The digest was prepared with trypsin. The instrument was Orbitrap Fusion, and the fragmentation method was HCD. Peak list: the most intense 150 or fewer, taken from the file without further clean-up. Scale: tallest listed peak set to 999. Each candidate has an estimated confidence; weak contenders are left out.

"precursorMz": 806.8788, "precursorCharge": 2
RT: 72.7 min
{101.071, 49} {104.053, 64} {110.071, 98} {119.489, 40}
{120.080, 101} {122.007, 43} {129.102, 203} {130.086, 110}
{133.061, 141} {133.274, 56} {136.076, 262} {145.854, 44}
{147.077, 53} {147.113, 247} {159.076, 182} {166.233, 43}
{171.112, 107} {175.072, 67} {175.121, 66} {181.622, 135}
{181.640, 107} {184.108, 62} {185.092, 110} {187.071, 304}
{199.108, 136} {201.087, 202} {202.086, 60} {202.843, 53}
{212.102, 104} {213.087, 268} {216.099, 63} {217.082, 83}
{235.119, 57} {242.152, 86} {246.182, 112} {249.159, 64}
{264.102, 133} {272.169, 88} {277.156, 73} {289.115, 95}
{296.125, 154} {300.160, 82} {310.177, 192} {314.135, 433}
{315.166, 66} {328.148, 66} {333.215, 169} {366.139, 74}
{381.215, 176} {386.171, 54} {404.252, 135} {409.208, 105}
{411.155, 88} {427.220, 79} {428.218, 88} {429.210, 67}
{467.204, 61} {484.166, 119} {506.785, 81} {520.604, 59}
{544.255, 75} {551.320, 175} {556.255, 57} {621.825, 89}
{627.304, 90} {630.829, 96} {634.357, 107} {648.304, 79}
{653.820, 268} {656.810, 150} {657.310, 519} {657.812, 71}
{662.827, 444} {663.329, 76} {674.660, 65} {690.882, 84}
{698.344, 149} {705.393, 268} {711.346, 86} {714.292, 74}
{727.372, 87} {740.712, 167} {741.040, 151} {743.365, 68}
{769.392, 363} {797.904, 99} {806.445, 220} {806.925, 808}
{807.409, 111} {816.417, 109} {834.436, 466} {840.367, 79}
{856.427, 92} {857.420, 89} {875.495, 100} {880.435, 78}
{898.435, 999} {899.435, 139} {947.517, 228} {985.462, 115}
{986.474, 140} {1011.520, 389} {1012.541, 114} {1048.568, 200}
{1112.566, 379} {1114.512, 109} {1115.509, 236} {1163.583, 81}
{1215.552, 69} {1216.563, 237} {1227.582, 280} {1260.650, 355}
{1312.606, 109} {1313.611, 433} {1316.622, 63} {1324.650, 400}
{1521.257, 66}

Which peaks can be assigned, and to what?
| m/z | ion |
|---|---|
| 898.435 | y_8 |
| 834.436 | y_8-CH4SO |
| 662.827 | y_12^2 |
| 314.135 | internal PDT |
| 1324.650 | y_12 |
| 1011.520 | y_9 |
| 1112.566 | y_10 |
| 769.392 | y_7 |
| 1260.650 | y_12-CH4SO |
| 653.820 | y_12-H2O^2 |
| 705.393 | y_7-CH4SO |
| 147.113 | y_1 |
| 947.517 | y_9-CH4SO |
| 129.102 | y_1-H2O |
| 1048.568 | y_10-CH4SO |
| 551.320 | y_5 |
| 333.215 | y_3 |
| 296.125 | internal PDT-H2O |
| 899.435 | y_8 13C |
| 404.252 | y_4 |
| 484.166 | b_5-NH3 |
| 246.182 | y_2 |
| 130.086 | y_1-NH3 |
| 634.357 | y_6-CH4SO |
| 120.080 | imm(F) |
| 630.829 | y_12-CH4SO^2 |
| 289.115 | b_3 |
| 627.304 | internal PDTIEA |
| 427.220 | internal PDTI |
| 663.329 | y_12^2 13C |
| 175.072 | b_2 |
| 104.053 | imm(M) |
| 386.171 | b_4 |
| 147.077 | a_2 |

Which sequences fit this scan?
SSNPDTIEAM[Oxidation]FASVK (confidence 99%)

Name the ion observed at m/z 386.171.
The signal at m/z 386.171 is annotated b_4: the first 4 residues (SSNP), charge 1+.

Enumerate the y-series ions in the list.
y1, y2, y3, y4, y5, y7, y8, y9, y10 and y12.

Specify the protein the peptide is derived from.
Protein ILITYHIA (ILA, F4I893), residues 436 to 450; the same sequence is also encoded elsewhere (other genes: 3).